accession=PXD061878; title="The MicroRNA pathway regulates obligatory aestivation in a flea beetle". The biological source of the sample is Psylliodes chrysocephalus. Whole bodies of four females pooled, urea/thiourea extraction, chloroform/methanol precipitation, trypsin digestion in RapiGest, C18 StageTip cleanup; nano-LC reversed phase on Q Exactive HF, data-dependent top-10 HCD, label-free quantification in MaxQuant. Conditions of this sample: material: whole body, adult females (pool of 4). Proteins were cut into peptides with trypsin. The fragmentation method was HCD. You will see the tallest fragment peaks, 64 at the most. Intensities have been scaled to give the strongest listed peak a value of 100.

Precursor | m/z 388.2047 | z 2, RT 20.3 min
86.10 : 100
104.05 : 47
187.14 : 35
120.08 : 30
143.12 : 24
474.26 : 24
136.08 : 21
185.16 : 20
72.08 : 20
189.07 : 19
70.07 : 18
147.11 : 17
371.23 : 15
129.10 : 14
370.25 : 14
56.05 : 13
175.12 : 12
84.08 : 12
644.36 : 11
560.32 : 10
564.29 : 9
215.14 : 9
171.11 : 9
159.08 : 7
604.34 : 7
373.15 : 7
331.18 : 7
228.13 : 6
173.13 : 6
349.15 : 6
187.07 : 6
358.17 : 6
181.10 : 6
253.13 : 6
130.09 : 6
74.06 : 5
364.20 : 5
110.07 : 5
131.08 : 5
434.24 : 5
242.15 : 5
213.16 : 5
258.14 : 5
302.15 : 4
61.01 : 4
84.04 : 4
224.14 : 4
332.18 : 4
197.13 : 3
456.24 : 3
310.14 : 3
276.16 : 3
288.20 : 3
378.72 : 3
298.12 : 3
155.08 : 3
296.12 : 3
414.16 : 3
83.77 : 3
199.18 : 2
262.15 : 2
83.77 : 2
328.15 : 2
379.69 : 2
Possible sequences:
- MGLPTEK 0.98
PTMs: none
Formula: C33H58N8O11S
Theoretical neutral mass: 774.3946 Da
Error: +0.3 ppm
Cleavages seen: 5 of 6
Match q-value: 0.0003
Protein's organism: Psylliodes chrysocephalus
Order not shown by the fragments: P4-T5
What each peak is: 70.07 = imm(P) | 74.06 = imm(T) | 84.04 = imm(E-H2O) | 84.08 = imm(K-NH3) | 86.10 = imm(L/I) | 104.05 = imm(M) | 129.10 = y1-H2O | 130.09 = y1-NH3 | 147.11 = y1 | 189.07 = b2 | 258.14 = y2-H2O | 276.16 = y2 | 302.15 = b3 | 310.14 = internal PTE-H2O | 328.15 = internal PTE | 379.69 = prec-NH3(2+) | 456.24 = y4-H2O | 474.26 = y4 | 644.36 = y6